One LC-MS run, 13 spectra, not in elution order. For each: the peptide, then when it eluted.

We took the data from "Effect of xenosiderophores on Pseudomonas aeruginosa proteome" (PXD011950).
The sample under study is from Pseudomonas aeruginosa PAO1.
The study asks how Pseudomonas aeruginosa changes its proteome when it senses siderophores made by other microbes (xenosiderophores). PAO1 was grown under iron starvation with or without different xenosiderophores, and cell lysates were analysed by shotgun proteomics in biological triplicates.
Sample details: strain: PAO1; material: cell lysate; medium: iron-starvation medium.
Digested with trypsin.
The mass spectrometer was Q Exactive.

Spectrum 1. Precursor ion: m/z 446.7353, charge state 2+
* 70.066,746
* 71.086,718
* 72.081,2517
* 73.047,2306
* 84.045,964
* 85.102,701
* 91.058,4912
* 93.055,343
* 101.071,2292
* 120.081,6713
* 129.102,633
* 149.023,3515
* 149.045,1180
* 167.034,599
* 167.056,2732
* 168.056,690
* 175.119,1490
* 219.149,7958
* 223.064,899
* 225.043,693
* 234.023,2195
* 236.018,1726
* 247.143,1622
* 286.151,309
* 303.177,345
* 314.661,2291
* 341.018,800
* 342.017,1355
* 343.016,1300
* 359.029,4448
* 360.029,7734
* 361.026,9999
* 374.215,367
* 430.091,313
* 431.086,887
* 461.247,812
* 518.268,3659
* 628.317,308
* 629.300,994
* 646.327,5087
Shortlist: {"FVQGSAQR": "near certain"}
Fragment annotation:
72.081,Imm-V
84.045,Imm-Q-NH3
101.071,Imm-Q
120.081,Imm-F
175.119,y(1)
219.149,a(2)
247.143,b(2)
286.151,y(2)-NH3
303.177,y(2)
314.661,y(6)-H2O++
374.215,y(3)
461.247,y(4)
518.268,y(5)
628.317,y(6)-H2O
629.300,y(6)-NH3
646.327,y(6)
Retention time: 23.8 min

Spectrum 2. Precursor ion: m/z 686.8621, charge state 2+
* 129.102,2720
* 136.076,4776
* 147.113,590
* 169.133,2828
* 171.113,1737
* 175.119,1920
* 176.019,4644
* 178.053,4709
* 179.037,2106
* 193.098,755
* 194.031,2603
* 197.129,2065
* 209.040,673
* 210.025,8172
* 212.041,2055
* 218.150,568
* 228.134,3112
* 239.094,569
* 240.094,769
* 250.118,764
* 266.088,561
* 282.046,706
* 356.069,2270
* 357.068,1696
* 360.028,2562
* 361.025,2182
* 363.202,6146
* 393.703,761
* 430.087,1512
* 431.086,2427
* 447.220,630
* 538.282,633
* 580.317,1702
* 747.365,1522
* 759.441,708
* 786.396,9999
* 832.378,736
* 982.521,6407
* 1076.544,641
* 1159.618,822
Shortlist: {"LGGYPVPLENDAK": "near certain"}
Fragment annotation:
129.102,y(1)-H2O
136.076,Imm-Y
147.113,y(1)
171.113,b(2)
218.150,y(2)
228.134,b(3)
393.703,y(7)++
447.220,y(4)
786.396,y(7)
982.521,y(9)
Retention time: 84.3 min

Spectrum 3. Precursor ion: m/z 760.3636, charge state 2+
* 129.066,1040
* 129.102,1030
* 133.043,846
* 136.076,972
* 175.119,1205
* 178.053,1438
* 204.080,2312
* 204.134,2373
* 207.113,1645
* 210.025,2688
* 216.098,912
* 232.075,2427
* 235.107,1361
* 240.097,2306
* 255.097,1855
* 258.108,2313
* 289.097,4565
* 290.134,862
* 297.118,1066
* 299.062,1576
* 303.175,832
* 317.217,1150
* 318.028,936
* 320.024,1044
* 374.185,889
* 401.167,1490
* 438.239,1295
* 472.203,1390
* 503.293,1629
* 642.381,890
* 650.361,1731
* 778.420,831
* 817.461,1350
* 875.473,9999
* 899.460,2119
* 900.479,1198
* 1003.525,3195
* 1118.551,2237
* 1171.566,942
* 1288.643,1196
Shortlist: {"C(+57.02)AGLDGEAAMQVIGK": "near certain"}
Fragment annotation:
129.102,y(1)-H2O
133.043,a(1)
204.080,a(2)
204.134,y(2)
232.075,b(2)
240.097,internal-GEA-H2O
258.108,internal-GEA
289.097,b(3)
317.217,y(3)
817.461,y(8)
1003.525,y(10)
1118.551,y(11)
Retention time: 93.6 min

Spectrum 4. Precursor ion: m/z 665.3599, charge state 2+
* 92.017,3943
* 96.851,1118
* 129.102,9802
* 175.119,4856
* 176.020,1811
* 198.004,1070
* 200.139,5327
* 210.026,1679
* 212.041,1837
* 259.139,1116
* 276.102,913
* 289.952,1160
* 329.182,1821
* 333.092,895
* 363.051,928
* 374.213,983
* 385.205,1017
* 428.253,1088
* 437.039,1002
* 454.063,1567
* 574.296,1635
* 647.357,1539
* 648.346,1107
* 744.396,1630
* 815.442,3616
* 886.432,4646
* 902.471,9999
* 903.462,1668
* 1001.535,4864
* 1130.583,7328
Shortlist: {"AKEVSAAVAEAQR": "near certain"}
Fragment annotation:
175.119,y(1)
200.139,b(2)
329.182,b(3)
374.213,y(3)
428.253,b(4)
574.296,y(5)
744.396,y(7)
815.442,y(8)
902.471,y(9)
1001.535,y(10)
1130.583,y(11)
Retention time: 49.3 min

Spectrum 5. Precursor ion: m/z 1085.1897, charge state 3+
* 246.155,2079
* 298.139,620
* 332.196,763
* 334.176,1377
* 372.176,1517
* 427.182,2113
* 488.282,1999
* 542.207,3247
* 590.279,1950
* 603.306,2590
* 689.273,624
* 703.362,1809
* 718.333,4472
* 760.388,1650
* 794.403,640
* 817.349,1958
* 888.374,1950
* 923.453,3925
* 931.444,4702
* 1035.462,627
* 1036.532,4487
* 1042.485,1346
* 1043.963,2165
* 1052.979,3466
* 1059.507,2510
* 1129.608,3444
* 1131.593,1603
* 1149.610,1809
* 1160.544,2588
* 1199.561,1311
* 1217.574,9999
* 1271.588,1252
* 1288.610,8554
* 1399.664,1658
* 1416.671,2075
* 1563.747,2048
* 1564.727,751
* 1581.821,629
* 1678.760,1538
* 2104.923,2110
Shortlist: {"AFLEEIGYLLPEAEDFQAGTQNVDDEIAR": "near certain"}
Fragment annotation:
246.155,y(2)
298.139,internal-PEA
332.196,b(3)
334.176,internal-IGY
372.176,internal-LEE
427.182,internal-PEAE
488.282,y(4)
542.207,internal-PEAED
590.279,b(5)
603.306,y(5)
689.273,internal-PEAEDF
703.362,b(6)
718.333,y(6)
760.388,b(7)
923.453,b(8)
931.444,y(8)
1036.532,b(9)
1042.485,y(9)-NH3
1043.963,y(19)-H2O++
1052.979,y(19)++
1059.507,y(9)
1131.593,b(10)-H2O
1149.610,b(10)
1160.544,y(10)
1199.561,y(11)-H2O
1217.574,y(11)
1271.588,y(12)-NH3
1288.610,y(12)
1416.671,y(13)
1563.747,y(14)
1678.760,y(15)
2104.923,y(19)
Retention time: 129.9 min

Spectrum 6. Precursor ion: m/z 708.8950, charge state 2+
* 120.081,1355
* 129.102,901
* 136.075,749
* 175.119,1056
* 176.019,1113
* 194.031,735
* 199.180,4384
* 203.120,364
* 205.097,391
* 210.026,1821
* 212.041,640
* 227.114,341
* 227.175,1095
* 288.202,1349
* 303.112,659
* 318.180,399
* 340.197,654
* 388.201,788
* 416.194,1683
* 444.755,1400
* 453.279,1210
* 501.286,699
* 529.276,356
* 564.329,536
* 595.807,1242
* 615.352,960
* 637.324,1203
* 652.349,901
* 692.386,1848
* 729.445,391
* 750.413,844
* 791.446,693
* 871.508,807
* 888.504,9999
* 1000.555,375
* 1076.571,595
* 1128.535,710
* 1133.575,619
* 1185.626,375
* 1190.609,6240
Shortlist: {"IIGGGMPVGAFGGKR": "near certain"}
Fragment annotation:
120.081,Imm-F
175.119,y(1)
199.180,a(2)
205.097,internal-FG
227.175,b(2)
303.112,internal-GGGM
444.755,y(9)++
501.286,a(6)
529.276,b(6)
564.329,y(5)
595.807,y(13)++
652.349,y(14)++
692.386,y(7)
791.446,y(8)
888.504,y(9)
1076.571,y(11)
1190.609,y(13)
Retention time: 84.5 min

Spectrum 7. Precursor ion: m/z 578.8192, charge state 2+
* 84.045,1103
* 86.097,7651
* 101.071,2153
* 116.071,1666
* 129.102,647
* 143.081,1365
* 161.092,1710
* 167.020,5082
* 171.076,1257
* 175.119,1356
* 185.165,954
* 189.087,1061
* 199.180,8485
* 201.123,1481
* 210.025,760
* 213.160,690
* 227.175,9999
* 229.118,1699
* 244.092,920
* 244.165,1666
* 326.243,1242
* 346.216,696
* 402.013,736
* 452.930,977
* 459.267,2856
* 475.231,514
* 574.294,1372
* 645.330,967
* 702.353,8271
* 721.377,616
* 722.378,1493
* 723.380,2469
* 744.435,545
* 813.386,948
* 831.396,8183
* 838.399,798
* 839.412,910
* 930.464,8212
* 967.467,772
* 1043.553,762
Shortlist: {"ILVEGADGQVR": "near certain"}
Fragment annotation:
84.045,Imm-E-H2O
86.097,Imm-L/I
101.071,Imm-Q
175.119,y(1)
185.165,internal-LV-CO
199.180,a(2)
201.123,internal-VE-CO
213.160,internal-LV
227.175,b(2)
229.118,internal-VE
244.092,internal-GAD
326.243,b(3)
459.267,y(4)
574.294,y(5)
645.330,y(6)
702.353,y(7)
813.386,y(8)-H2O
831.396,y(8)
930.464,y(9)
1043.553,y(10)
Retention time: 61.3 min

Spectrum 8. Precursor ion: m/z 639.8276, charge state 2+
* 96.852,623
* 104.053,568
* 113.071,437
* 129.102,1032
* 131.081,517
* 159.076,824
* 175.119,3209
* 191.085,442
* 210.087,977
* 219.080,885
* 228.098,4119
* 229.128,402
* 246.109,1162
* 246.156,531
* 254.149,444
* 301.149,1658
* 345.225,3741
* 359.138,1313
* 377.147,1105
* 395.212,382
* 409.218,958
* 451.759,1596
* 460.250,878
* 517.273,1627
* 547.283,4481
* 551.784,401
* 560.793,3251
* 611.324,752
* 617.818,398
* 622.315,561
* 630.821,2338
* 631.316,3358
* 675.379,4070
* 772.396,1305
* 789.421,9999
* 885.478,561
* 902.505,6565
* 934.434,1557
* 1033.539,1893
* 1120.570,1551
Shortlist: {"GTSMLNKSDVAR": "near certain"}
Fragment annotation:
104.053,Imm-M
131.081,a(2)
159.076,b(2)
175.119,y(1)
191.085,internal-SM-CO
219.080,internal-SM
228.098,b(3)-H2O
229.128,y(2)-NH3
246.109,b(3)
246.156,y(2)
345.225,y(3)
359.138,b(4)-H2O
377.147,b(4)
395.212,y(7)++
451.759,y(8)++
460.250,y(4)
517.273,y(9)++
547.283,y(5)
551.784,y(10)-H2O++
560.793,y(10)++
630.821,prec-H2O++
631.316,prec-NH3++
675.379,y(6)
772.396,y(7)-NH3
789.421,y(7)
885.478,y(8)-NH3
902.505,y(8)
934.434,b(9)
1033.539,y(9)
1120.570,y(10)
Retention time: 46.3 min

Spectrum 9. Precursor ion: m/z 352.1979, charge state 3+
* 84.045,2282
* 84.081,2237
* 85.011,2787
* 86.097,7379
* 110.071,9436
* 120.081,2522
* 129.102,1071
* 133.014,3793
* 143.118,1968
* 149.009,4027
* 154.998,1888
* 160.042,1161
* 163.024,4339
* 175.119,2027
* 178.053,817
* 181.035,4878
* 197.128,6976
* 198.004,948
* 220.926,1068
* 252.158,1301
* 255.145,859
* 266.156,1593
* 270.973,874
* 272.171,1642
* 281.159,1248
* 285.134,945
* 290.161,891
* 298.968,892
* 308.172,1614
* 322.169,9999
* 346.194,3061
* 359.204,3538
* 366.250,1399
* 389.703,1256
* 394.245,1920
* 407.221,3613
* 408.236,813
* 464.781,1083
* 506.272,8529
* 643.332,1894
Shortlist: {"QLGIHFSPR": "near certain"}
Fragment annotation:
84.045,Imm-Q-NH3
86.097,Imm-L/I
110.071,Imm-H
120.081,Imm-F
175.119,y(1)
255.145,y(2)-NH3
266.156,b(5)-H2O++
272.171,y(2)
281.159,b(3)-H2O
285.134,internal-HF
308.172,internal-GIH
322.169,y(5)++
346.194,prec-H2O+++
359.204,y(3)
394.245,b(4)-H2O
407.221,y(7)++
506.272,y(4)
643.332,y(5)
Retention time: 82.0 min

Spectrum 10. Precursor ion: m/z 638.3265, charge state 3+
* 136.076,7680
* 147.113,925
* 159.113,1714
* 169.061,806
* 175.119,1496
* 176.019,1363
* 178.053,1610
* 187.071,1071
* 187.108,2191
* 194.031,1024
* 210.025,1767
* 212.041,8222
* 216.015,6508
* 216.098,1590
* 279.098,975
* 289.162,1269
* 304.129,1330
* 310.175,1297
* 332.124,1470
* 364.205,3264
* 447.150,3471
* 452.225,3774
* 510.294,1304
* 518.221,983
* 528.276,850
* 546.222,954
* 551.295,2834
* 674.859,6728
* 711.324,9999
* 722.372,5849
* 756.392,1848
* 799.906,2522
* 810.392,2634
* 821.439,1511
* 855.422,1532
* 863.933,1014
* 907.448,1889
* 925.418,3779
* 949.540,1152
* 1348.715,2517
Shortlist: {"VSQSYPSSQKVPDSLYK": "near certain"}
Fragment annotation:
136.076,Imm-Y
147.113,y(1)
159.113,a(2)
187.108,b(2)
310.175,y(2)
510.294,y(4)
528.276,internal-PSSQK
674.859,y(12)++
722.372,y(6)
756.392,y(13)++
799.906,y(14)++
821.439,y(7)
855.422,y(15)-NH3++
863.933,y(15)++
907.448,y(16)++
949.540,y(8)
1348.715,y(12)
Retention time: 71.0 min

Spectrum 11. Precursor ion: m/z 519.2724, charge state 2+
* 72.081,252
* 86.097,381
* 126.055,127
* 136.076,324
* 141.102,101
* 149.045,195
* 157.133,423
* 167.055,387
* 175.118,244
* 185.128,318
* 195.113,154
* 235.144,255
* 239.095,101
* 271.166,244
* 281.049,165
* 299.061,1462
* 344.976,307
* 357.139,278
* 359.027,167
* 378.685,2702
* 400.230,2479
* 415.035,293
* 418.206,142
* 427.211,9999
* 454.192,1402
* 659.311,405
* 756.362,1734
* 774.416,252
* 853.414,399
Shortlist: {"LAPPGSDPQR": "near certain"}
Fragment annotation:
86.097,Imm-L/I
157.133,a(2)
175.118,y(1)
185.128,b(2)
195.113,internal-PP
357.139,internal-PGSD
378.685,y(7)++
400.230,y(3)
418.206,y(8)-H2O++
427.211,y(8)++
454.192,internal-PPGSD
659.311,y(6)
756.362,y(7)
853.414,y(8)
Retention time: 40.9 min

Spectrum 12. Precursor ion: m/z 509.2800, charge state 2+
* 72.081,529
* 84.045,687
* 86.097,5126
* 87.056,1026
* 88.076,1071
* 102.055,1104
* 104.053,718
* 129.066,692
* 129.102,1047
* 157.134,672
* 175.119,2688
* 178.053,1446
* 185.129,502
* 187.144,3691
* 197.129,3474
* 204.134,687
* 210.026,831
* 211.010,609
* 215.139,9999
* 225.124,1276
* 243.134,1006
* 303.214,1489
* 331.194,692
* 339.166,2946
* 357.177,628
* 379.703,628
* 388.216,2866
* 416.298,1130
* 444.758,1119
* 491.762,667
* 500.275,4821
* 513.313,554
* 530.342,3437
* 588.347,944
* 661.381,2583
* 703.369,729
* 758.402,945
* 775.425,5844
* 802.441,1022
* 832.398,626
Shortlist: {"EINMNIKR": "near certain"}
Fragment annotation:
84.045,Imm-E-H2O
86.097,Imm-L/I
87.056,Imm-N
102.055,a(1)
104.053,Imm-M
175.119,y(1)
215.139,a(2)
225.124,b(2)-H2O
243.134,b(2)
303.214,y(2)
331.194,y(5)++
339.166,b(3)-H2O
357.177,b(3)
379.703,y(6)-NH3++
388.216,y(6)++
416.298,y(3)
444.758,y(7)++
500.275,prec-H2O++
513.313,y(4)-NH3
530.342,y(4)
661.381,y(5)
758.402,y(6)-NH3
775.425,y(6)
Retention time: 51.1 min

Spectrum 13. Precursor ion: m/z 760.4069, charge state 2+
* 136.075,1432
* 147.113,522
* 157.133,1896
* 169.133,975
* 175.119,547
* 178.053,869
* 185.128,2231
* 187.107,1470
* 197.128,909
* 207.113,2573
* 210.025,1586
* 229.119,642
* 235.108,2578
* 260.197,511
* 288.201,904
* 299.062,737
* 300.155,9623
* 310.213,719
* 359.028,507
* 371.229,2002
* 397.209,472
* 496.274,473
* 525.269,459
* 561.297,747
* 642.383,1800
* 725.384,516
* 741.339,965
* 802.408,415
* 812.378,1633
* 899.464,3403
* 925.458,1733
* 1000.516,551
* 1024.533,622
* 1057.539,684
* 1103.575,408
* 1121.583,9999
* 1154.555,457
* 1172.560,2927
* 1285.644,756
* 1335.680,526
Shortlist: {"ALDVPVLASEQYSK": "near certain"}
Fragment annotation:
136.075,Imm-Y
147.113,y(1)
157.133,a(2)
169.133,internal-VP-CO
185.128,b(2)
197.128,internal-VP
229.119,internal-LD
300.155,b(3)
310.213,internal-PVL
371.229,internal-VLAS
397.209,y(3)
496.274,b(5)
525.269,y(4)
561.297,y(10)++
741.339,y(6)
812.378,y(7)
925.458,y(8)
1024.533,y(9)
1103.575,y(10)-H2O
1121.583,y(10)
1335.680,y(12)
Retention time: 96.8 min